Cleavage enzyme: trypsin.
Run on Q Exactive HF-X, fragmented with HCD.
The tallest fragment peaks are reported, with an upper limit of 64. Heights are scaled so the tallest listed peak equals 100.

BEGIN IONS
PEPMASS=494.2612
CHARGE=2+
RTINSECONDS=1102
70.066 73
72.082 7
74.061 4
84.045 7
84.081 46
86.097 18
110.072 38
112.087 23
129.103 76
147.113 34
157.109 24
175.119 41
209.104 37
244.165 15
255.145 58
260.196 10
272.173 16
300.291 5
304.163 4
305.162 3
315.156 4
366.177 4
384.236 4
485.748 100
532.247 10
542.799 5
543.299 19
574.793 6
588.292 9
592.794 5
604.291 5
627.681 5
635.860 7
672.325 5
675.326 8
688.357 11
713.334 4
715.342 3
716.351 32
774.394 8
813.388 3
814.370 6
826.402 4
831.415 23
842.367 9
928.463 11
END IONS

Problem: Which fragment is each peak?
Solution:
175.119  y1
272.173  y2
604.291  y5
675.326  y6
774.394  y7
831.415  y8
384.236  b4
588.292  b6
716.351  b7
157.109  y1-H2O
255.145  y2-NH3
688.357  a7
485.748  p-NH3 2+
70.066  immonium P
72.082  immonium V
74.061  immonium T
84.045  immonium Q-NH3
112.087  immonium R-NH3

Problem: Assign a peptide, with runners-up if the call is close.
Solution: RGVACTQPR (99%)

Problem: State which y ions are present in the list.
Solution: y1, y2, y5, y6, y7 and y8.

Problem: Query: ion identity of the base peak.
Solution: m/z 485.748 represents p-NH3 2+, namely the whole peptide after loss of ammonia.

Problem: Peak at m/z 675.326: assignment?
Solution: Peak m/z 675.326 -> y6: the last 6 residues (ACTQPR), charge 1+.